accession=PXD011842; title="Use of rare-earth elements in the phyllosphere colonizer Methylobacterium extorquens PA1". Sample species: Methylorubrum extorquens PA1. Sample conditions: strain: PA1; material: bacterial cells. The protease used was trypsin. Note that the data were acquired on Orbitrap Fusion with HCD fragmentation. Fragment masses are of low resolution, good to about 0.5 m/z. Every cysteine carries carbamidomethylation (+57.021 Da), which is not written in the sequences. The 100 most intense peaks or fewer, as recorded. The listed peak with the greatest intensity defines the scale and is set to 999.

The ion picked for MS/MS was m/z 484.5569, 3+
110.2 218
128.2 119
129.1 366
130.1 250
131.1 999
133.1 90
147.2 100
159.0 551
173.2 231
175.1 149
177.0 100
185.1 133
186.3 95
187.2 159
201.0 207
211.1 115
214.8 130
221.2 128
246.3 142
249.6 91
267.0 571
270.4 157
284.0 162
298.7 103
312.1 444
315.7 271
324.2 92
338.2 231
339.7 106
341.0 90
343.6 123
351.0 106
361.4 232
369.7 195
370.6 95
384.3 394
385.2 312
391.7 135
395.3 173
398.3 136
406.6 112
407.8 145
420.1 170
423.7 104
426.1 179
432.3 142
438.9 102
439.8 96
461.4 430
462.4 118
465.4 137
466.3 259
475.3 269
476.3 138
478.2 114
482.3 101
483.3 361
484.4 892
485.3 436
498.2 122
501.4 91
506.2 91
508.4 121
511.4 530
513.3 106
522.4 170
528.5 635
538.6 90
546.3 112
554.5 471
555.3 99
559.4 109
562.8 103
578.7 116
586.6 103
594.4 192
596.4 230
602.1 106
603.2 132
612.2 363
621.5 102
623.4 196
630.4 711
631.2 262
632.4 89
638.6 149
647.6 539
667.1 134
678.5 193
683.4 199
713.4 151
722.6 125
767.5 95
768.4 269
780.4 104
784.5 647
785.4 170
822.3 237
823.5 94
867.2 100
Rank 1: SAADWHANTHWR - confident, 99%
Mods: none
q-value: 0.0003
Protein: Glycosyltransferase (KEC54_08020, A0AAX3WLT2)
Location: 409-420
Neutral mass: 1450.649 Da
Stretches of unproven order: S1-A2, N8-T9
Identified fragments:
110.2 imm. H
131.1 a2
175.1 y1
361.4 y2 or b7-H2O^2
461.4 y7^2
498.2 y3
546.3 b10^2
554.5 y8^2
612.2 y9^2
630.4 b11-H2O^2
647.6 y10^2
713.4 y5
784.5 y6
785.4 y6 M+1